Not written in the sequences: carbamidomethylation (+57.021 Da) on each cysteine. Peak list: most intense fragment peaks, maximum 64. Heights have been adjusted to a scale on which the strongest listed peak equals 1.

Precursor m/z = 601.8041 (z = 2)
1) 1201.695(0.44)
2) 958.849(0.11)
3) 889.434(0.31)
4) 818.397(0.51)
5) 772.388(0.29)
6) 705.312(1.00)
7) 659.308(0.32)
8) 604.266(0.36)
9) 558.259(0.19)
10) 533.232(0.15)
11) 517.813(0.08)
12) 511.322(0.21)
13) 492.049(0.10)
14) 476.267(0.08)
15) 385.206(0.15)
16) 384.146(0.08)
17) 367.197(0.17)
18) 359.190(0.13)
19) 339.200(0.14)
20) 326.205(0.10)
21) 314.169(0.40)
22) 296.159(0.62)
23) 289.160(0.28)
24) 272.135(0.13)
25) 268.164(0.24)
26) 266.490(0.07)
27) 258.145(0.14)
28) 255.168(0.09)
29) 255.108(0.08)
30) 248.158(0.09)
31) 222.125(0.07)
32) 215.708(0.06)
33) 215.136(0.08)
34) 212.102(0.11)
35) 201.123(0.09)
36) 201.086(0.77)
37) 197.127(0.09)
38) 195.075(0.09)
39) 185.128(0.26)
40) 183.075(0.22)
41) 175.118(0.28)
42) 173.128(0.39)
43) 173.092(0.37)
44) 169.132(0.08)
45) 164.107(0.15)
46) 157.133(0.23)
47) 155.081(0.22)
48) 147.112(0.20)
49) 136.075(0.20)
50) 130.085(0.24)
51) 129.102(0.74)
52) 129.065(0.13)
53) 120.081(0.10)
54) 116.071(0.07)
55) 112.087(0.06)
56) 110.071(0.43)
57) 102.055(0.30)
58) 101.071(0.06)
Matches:
1. EALALTAS(+27.99)ENR [0.90]
PTMs: formylation on S8 | Chemical formula: C49H83N15O20 | Intensity explained: 51% | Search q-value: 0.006 | Protein match: Phosphoribosyl-AMP cyclohydrolase (hisI, Q9HUB7) | Protein's organism: Pseudomonas aeruginosa | Observed mass: 1201.594 Da
Peak assignments:
1) 1201.695(0.44) (none)
2) 958.849(0.11) (none)
3) 889.434(0.31) (y_8)
4) 818.397(0.51) (y_7)
5) 772.388(0.29) (none)
6) 705.312(1.00) (y_6)
7) 659.308(0.32) (none)
8) 604.266(0.36) (y_5)
9) 558.259(0.19) (none)
10) 533.232(0.15) (y_4)
11) 517.813(0.08) (none)
12) 511.322(0.21) (none)
13) 492.049(0.10) (none)
14) 476.267(0.08) (none)
15) 385.206(0.15) (b_4)
16) 384.146(0.08) (none)
17) 367.197(0.17) (b_4-H2O)
18) 359.190(0.13) (none)
19) 339.200(0.14) (none)
20) 326.205(0.10) (none)
21) 314.169(0.40) (b_3)
22) 296.159(0.62) (b_3-H2O)
23) 289.160(0.28) (y_2)
24) 272.135(0.13) (y_2-NH3)
25) 268.164(0.24) (none)
26) 266.490(0.07) (none)
27) 258.145(0.14) (none)
28) 255.168(0.09) (none)
29) 255.108(0.08) (none)
30) 248.158(0.09) (none)
31) 222.125(0.07) (none)
32) 215.708(0.06) (none)
33) 215.136(0.08) (int LT)
34) 212.102(0.11) (none)
35) 201.123(0.09) (none)
36) 201.086(0.77) (b_2)
37) 197.127(0.09) (int LT-H2O)
38) 195.075(0.09) (none)
39) 185.128(0.26) (int AL)
40) 183.075(0.22) (b_2-H2O)
41) 175.118(0.28) (y_1)
42) 173.128(0.39) (none)
43) 173.092(0.37) (a_2)
44) 169.132(0.08) (none)
45) 164.107(0.15) (none)
46) 157.133(0.23) (int AL-CO)
47) 155.081(0.22) (none)
48) 147.112(0.20) (none)
49) 136.075(0.20) (none)
50) 130.085(0.24) (none)
51) 129.102(0.74) (none)
52) 129.065(0.13) (none)
53) 120.081(0.10) (none)
54) 116.071(0.07) (none)
55) 112.087(0.06) (R-NH3 immonium)
56) 110.071(0.43) (none)
57) 102.055(0.30) (a_1)
58) 101.071(0.06) (none)

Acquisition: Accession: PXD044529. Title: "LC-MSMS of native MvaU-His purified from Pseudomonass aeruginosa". Material from Pseudomonas aeruginosa PAO1 was analysed. Digestion was done with trypsin. What were the spectra measured on? Q Exactive.